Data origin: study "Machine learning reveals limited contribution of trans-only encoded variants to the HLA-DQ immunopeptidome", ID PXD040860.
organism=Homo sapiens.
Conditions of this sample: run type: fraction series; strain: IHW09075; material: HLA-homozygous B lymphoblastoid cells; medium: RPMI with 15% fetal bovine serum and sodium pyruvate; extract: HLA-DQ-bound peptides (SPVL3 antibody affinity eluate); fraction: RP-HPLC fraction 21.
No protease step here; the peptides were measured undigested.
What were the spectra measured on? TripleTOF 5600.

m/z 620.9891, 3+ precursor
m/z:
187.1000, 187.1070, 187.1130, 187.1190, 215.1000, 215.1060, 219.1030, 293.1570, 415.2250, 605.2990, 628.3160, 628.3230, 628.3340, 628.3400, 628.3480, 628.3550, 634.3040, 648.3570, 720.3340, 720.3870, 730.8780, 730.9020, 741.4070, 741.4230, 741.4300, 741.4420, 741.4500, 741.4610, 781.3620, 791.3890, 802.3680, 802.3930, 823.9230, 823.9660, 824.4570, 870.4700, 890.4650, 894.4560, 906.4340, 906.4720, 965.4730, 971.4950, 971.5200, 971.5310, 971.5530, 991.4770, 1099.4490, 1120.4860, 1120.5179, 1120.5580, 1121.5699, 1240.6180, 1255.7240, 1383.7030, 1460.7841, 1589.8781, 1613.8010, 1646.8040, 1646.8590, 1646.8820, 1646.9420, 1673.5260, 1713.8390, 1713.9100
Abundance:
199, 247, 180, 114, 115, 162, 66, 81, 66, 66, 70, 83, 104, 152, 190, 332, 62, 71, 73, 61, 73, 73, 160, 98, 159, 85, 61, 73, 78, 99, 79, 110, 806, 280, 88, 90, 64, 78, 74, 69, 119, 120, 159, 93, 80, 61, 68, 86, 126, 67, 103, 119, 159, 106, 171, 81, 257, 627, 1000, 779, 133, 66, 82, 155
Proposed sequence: DVGEYRAVTELGRPVAE
Assignment confidence: very high
Could also be: nothing close
Mods: none
Chemical formula: C80H129N23O28
Precursor mass error: +4.1 ppm
Backbone bonds with an ion: 12 of 16
Protein's organism: Homo sapiens
Stretches of unproven order: D1-V2, Y5-R6, G12-R13, P14-V15
Interpreted peaks: a2 (187.1070); b2 (215.1000); y2 (219.1030); y4 (415.2250); y6 (628.3400); b6 (720.3340); y13^2+ (730.9020); y7 (741.4230); b7 (791.3890); y15^2+ (823.9230); y8 (870.4700); b8 (890.4650); y9 (971.5200); b9 (991.4770); b10 (1120.5179); y13 (1460.7841); y14 (1589.8781); y15 (1646.8590); b16 (1713.9100)